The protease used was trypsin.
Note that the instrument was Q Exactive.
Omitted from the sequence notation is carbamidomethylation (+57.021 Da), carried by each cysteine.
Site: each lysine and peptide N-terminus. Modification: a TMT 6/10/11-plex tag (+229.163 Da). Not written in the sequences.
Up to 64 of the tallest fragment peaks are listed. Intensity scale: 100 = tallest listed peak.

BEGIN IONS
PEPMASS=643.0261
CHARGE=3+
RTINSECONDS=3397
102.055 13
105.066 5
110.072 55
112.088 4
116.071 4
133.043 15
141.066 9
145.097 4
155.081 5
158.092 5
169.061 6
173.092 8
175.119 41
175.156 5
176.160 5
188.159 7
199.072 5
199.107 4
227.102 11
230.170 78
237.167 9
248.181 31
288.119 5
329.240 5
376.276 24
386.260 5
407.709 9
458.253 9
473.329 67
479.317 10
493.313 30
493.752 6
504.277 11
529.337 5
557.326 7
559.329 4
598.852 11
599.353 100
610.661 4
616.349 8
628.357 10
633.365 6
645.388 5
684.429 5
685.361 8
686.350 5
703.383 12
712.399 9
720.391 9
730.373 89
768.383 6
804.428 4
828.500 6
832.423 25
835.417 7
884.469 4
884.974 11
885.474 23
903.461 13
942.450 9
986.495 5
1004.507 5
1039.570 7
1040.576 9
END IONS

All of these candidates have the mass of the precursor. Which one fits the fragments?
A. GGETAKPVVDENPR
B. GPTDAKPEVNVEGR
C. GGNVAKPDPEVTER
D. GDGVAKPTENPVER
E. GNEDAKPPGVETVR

GGNVAKPDPEVTER, labeled C.

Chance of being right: 0.99
Annotated peaks: 599.353 -> b8++, 730.373 -> y6+, 230.170 -> cleaved tag, 175.119 -> y1+, 493.313 -> b6++, 102.055 -> immonium E, 504.277 -> y4+, 628.357 -> b5+, 458.253 -> b3+, 942.450 -> y8+, 712.399 -> b10++, 557.326 -> b4+, 158.092 -> y1-NH3+, 112.088 -> immonium R-NH3